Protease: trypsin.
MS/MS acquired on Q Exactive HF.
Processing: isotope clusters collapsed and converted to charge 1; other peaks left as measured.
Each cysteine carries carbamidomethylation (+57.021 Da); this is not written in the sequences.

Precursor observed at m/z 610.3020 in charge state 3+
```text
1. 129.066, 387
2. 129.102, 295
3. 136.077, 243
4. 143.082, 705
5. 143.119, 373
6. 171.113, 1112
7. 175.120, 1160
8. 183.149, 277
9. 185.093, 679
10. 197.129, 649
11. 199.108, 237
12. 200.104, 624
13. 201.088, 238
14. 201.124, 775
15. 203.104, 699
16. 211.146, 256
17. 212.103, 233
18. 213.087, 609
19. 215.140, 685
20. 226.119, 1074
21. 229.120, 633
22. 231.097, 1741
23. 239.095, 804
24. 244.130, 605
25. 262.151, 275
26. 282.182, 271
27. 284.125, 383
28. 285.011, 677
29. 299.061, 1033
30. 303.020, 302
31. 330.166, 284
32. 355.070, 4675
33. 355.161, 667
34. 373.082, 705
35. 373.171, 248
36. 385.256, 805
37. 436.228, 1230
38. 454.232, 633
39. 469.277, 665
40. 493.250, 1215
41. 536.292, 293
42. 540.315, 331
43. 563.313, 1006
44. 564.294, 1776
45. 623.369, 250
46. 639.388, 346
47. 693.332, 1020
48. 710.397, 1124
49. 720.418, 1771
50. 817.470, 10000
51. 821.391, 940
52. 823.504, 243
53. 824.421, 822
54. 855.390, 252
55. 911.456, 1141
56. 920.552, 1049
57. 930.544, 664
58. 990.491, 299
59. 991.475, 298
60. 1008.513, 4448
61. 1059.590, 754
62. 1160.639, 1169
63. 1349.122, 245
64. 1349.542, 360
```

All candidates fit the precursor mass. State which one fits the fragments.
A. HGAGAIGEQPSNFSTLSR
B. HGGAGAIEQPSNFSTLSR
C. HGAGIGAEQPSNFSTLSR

HGAGIGAEQPSNFSTLSR, choice C.

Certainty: firm
Labelled peaks: 175.120: y1+, 262.151: y2+, 563.313: y5+, 710.397: y6+, 824.421: y7+, 911.456: y8+, 1008.513: y9+, 436.228: b5+, 493.250: b6+, 564.294: b7+, 693.332: b8+, 821.391: b9+, 990.491: y9-H2O+, 991.475: y9-NH3+, 536.292: a7+, 355.161: internal EQP